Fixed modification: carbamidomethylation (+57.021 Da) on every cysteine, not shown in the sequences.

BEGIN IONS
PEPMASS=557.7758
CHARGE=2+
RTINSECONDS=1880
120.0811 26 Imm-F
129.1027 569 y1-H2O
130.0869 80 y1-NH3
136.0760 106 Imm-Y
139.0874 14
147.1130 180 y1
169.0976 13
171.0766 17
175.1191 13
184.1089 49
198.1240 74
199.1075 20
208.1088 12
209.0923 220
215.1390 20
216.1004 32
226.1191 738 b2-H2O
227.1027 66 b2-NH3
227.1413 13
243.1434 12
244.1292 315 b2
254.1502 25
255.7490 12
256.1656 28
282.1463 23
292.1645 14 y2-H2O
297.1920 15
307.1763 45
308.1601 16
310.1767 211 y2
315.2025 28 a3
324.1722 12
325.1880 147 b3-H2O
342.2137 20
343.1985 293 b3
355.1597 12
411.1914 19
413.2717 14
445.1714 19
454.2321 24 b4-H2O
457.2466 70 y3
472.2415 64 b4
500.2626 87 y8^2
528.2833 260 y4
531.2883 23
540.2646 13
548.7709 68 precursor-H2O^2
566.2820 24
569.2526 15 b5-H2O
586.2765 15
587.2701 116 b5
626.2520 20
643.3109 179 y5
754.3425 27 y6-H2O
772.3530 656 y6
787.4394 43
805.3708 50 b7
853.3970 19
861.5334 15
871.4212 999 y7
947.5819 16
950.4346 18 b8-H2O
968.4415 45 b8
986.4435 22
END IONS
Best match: N(deam)KVEDAFYK
Conf.: 0.99
Competing matches: nothing close
Modifications: deamidation on N1
Theoretical neutral mass: 1113.5342 Da
Error: +2.5 ppm
Explained intensity: 85%
Bonds covered: 8 of 8
Protein match: Mitochondrial transcription rescue factor 1 (MTRES1, Q9P0P8)
Position in protein: 157-165
Species: Homo sapiens
Residues the ladder does not order: none

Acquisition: The sample material stems from Homo sapiens. Proteolytic enzyme: trypsin. Ion dissociation was performed by HCD.